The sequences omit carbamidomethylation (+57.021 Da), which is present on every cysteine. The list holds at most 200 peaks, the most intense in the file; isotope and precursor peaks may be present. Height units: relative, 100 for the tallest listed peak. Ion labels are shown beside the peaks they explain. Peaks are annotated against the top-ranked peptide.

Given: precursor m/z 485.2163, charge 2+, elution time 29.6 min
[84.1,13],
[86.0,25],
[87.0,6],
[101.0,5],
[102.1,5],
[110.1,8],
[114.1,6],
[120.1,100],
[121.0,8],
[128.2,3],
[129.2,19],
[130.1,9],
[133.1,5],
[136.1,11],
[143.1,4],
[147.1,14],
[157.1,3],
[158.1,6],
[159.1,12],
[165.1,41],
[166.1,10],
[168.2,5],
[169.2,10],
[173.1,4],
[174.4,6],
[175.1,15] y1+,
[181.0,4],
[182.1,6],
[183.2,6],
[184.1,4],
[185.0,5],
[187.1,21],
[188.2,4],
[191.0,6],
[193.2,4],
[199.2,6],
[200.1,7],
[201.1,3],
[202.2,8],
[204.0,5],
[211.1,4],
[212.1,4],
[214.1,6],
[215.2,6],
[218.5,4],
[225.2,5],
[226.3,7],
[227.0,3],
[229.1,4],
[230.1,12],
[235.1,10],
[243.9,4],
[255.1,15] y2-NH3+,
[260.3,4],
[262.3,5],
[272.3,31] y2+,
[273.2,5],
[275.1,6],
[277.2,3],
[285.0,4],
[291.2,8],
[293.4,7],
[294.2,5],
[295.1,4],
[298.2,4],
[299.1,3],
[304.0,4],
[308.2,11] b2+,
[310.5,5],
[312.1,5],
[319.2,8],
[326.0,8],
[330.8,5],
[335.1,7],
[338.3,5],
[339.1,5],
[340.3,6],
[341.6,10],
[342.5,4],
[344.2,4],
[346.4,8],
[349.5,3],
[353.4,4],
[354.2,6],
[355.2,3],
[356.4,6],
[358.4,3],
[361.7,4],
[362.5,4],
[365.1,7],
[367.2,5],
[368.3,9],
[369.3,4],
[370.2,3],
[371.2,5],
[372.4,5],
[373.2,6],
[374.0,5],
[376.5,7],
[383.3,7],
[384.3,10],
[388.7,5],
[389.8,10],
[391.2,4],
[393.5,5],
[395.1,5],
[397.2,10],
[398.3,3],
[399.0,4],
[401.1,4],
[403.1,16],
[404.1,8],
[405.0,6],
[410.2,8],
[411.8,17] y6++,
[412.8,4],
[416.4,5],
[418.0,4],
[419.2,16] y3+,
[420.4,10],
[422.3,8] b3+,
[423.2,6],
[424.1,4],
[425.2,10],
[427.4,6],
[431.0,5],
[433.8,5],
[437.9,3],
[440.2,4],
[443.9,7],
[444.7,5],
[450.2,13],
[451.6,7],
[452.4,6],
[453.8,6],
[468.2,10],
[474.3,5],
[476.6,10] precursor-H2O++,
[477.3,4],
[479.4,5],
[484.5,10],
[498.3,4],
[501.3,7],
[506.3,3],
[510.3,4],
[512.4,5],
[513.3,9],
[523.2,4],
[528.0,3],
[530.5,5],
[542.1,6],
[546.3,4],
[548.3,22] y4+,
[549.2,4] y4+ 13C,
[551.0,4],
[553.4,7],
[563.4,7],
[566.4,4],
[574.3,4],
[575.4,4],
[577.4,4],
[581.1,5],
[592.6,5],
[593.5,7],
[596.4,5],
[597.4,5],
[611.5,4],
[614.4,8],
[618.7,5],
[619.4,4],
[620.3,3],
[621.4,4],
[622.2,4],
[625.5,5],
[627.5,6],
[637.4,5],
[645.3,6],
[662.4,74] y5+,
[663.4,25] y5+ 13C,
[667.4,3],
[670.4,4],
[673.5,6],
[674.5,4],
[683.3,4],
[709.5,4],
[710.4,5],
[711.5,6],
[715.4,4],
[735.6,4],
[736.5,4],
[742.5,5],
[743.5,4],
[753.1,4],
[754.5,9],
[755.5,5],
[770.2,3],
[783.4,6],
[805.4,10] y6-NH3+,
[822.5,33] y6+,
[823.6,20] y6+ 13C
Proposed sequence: FCNEFPR
Match confidence: 99%
Modified residues: only the fixed ones
Calculated monoisotopic mass: 968.4174 Da
Precursor mass error: +0.6 ppm
Intensity explained: 20%
Cleavages seen: 6 of 6
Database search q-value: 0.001
Protein match: Transmembrane protein (TGME49_225150, S8EXB9)
Neutral mass: 968.418 Da

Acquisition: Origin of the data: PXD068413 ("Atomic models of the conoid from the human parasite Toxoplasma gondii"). Derived from Toxoplasma gondii. Protease for the digest: trypsin. Instrument used: Orbitrap Eclipse. Expect fragment mass errors of up to 0.5 m/z.